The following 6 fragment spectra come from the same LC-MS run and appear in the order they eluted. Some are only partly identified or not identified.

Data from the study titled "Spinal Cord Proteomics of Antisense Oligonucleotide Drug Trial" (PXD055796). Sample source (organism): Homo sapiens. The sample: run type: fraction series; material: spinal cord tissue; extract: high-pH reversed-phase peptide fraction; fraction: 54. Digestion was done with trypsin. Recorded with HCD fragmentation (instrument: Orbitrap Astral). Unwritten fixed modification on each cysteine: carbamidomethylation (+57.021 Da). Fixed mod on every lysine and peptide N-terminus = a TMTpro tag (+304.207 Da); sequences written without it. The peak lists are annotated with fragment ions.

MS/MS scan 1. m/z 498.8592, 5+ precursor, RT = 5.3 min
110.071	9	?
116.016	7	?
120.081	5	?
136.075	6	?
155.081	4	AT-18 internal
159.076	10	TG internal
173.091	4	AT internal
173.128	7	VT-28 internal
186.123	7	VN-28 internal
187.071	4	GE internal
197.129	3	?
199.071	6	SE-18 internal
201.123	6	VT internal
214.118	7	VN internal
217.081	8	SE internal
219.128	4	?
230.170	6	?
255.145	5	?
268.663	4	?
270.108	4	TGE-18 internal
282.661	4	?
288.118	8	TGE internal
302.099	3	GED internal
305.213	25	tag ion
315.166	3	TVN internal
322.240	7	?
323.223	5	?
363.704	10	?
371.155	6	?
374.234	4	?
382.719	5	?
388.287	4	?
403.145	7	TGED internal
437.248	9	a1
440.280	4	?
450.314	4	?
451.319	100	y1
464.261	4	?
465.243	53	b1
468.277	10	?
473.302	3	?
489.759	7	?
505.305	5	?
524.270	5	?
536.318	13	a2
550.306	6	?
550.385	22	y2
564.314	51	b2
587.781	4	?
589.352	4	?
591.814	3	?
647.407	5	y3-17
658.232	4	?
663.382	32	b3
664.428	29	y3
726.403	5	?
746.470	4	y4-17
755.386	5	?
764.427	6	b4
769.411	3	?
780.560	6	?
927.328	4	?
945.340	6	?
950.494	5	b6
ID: CVVTGEDGSESEATVNVK selected as M+1, probability 0.90

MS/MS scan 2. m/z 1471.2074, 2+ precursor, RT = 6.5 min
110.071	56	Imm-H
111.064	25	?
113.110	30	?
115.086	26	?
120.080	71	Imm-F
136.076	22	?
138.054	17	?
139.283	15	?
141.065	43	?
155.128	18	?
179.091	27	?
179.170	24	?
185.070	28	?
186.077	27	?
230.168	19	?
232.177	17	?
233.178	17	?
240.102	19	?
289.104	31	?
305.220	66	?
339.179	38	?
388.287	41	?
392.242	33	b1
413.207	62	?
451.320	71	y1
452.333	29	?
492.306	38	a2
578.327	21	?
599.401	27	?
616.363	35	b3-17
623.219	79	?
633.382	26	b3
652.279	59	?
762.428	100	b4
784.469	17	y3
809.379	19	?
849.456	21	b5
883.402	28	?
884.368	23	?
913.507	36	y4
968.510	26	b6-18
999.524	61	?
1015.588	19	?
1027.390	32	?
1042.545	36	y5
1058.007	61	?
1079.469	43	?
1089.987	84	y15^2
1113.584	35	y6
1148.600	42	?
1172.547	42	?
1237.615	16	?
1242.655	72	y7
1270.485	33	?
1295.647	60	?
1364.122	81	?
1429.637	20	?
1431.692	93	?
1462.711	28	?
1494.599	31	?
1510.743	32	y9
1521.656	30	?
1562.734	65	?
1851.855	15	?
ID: SQLESHSDQNMHQ(+0.98)AEEWFK selected as M+1, probability 0.55 / SQLESHSDQ(+0.98)NMHQAEEWFK selected as M+1, probability 0.20 / SQLESHSDQN(+0.98)MHQAEEWFK selected as M+1, probability 0.15

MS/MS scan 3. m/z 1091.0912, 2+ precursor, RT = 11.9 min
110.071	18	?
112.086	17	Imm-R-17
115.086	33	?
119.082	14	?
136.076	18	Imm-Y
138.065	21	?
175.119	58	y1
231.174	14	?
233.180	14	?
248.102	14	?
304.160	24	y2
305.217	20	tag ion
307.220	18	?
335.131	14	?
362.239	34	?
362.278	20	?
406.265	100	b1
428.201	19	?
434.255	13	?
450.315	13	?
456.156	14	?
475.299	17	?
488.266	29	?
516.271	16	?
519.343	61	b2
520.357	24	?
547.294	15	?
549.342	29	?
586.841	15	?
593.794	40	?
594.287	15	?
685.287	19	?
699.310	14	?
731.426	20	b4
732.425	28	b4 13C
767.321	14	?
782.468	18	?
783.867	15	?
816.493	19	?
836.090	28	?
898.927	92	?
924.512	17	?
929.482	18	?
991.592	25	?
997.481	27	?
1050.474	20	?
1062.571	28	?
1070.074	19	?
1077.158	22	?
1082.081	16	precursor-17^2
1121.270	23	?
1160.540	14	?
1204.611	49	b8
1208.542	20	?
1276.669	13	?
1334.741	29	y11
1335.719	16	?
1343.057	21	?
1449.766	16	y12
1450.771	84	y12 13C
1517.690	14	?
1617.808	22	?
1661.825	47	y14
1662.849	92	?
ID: TLPDDQTEVVIYVVER selected as M+1, probability 0.80

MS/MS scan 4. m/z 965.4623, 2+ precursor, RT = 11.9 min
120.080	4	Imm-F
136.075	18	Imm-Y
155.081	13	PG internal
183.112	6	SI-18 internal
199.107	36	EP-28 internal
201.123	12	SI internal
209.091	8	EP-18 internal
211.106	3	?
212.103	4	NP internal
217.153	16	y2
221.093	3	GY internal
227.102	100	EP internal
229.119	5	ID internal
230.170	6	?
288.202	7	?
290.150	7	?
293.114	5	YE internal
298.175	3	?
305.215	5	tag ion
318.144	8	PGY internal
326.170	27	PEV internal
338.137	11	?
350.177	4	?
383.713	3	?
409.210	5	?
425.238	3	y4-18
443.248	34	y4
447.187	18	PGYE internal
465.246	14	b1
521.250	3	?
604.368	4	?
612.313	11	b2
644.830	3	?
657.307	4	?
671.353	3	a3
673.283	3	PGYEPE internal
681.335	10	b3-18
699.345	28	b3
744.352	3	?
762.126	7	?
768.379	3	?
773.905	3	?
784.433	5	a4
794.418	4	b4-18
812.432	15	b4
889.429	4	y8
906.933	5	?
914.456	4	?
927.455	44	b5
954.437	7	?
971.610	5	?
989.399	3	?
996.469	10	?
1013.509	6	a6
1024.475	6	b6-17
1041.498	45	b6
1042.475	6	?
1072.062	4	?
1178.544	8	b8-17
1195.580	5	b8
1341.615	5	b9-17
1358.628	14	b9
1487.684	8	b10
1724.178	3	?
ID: CFSIDNPGYEPEVV, probability 0.99

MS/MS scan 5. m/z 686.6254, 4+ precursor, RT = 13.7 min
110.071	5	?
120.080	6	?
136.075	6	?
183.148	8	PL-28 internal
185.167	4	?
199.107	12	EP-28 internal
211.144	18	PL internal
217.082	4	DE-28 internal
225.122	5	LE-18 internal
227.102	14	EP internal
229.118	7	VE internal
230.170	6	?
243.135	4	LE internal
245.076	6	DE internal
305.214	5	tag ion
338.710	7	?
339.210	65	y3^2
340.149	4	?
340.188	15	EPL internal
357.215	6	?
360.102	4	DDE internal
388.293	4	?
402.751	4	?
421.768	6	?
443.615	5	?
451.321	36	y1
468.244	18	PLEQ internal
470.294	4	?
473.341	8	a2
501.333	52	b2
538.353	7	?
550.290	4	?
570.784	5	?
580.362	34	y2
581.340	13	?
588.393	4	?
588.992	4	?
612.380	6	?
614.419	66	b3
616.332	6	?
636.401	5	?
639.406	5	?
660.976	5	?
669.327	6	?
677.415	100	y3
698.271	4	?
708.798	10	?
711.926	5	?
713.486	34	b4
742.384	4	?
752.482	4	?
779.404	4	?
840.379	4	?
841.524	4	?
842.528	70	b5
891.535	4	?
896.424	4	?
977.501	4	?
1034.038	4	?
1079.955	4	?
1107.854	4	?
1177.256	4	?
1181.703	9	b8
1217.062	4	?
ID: PVIVEPLEQLDDEDGLPEK, probability 0.90

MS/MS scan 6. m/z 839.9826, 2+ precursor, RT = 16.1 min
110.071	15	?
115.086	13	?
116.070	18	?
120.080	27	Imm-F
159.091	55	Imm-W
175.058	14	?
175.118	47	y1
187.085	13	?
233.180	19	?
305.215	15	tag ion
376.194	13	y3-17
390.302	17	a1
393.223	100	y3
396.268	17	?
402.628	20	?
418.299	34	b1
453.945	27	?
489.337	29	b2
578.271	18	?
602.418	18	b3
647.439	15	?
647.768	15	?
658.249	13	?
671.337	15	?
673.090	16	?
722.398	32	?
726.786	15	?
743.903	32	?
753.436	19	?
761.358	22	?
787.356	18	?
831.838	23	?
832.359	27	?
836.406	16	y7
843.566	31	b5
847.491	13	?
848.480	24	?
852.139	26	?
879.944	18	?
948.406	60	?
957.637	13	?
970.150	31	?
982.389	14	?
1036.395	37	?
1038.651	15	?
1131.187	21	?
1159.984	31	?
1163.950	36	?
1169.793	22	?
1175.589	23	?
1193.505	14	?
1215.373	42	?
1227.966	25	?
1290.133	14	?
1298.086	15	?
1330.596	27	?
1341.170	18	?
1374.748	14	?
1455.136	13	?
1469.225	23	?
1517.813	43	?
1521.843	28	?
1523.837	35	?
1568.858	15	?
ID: LALIQAWADAFR, probability 0.98